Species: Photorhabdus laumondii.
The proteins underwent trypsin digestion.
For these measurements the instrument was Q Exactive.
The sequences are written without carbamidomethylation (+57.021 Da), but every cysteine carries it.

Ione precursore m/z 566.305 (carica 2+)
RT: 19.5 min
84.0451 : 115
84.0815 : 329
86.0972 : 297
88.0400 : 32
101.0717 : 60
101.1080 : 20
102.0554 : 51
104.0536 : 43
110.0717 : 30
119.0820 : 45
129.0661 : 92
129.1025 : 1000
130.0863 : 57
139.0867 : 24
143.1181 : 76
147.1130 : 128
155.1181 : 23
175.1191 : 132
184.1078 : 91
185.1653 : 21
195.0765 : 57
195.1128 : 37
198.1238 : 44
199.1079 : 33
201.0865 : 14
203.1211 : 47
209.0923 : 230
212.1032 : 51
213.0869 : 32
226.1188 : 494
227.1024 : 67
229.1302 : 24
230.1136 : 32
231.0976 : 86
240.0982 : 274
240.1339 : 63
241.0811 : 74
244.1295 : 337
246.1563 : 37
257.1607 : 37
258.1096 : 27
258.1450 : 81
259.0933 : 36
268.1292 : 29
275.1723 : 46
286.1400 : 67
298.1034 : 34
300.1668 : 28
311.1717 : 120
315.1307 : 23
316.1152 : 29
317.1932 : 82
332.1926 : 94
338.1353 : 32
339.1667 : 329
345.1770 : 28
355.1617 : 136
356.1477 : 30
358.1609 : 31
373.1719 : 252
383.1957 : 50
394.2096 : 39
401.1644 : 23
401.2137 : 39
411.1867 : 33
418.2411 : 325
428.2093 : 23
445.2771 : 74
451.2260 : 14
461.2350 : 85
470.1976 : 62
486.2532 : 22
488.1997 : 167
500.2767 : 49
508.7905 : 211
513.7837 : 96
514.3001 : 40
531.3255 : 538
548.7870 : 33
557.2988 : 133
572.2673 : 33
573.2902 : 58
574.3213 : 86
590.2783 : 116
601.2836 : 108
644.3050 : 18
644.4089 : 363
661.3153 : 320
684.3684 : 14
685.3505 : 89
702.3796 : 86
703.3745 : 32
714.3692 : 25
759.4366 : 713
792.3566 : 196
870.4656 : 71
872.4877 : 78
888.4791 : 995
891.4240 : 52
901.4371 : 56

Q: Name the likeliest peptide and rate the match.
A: DKEDIITAAR [0.99]

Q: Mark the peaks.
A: 84.0451 -> imm. E-H2O; 84.0815 -> imm. K-NH3; 86.0972 -> imm. L/I; 88.0400 -> a1+; 101.1080 -> imm. K; 102.0554 -> imm. E; 175.1191 -> y1+; 226.1188 -> b2-H2O+; 227.1024 -> b2-NH3+; 229.1302 -> y2-NH3+; 240.1339 -> internal KE-H2O; 244.1295 -> b2+; 246.1563 -> y2+; 257.1607 -> y5-H2O++; 258.1450 -> internal KE; 300.1668 -> y3-NH3+; 317.1932 -> y3+; 345.1770 -> a3+; 355.1617 -> b3-H2O+; 356.1477 -> b3-NH3+; 358.1609 -> internal EDI; 373.1719 -> b3+; 401.2137 -> y4-NH3+; 418.2411 -> y4+; 486.2532 -> internal KEDI; 488.1997 -> b4+; 500.2767 -> y9-NH3++; 508.7905 -> y9++; 514.3001 -> y5-NH3+; 531.3255 -> y5+; 557.2988 -> parent-H2O++; 573.2902 -> a5+; 601.2836 -> b5+; 644.4089 -> y6+; 714.3692 -> b6+; 759.4366 -> y7+; 870.4656 -> y8-H2O+; 888.4791 -> y8+
Likely interfering peptide: EEGLQEGLQK/2 at m/z 565.79, with 147.1130 -> y1+; 259.0933 -> b2+; 275.1723 -> y2+; 316.1152 -> b3+; 445.2771 -> y4+; 574.3213 -> y5+; 702.3796 -> y6+; 872.4877 -> y8+